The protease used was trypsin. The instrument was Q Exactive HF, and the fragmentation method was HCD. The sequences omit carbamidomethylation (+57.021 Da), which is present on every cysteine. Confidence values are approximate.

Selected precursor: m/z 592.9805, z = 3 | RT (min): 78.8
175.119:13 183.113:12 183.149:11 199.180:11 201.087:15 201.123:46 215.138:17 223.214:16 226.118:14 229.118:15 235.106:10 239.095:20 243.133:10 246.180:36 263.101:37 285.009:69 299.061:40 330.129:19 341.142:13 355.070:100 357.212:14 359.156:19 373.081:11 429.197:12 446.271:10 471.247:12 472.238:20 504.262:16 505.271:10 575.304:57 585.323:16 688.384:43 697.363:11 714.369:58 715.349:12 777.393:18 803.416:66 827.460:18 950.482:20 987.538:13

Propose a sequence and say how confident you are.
{"DKDILEIFDLAEEVK": "99%"}

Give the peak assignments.
201.087 -> AE internal | 201.123 -> DI-CO internal | 215.138 -> LE-CO internal | 226.118 -> b2-H2O | 229.118 -> DI internal | 235.106 -> FD-CO internal | 243.133 -> LE internal | 246.180 -> y2 | 263.101 -> FD internal | 330.129 -> AEE internal | 341.142 -> b3-H2O | 357.212 -> y3-H2O | 359.156 -> b3 | 429.197 -> DLAE internal | 471.247 -> DILE internal | 472.238 -> b4 | 504.262 -> y4 | 575.304 -> y5 | 585.323 -> b5 | 688.384 -> y6 | 714.369 -> b6 | 803.416 -> y7 | 827.460 -> b7 | 950.482 -> y8

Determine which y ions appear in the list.
y2, y4, y5, y6, y7 and y8.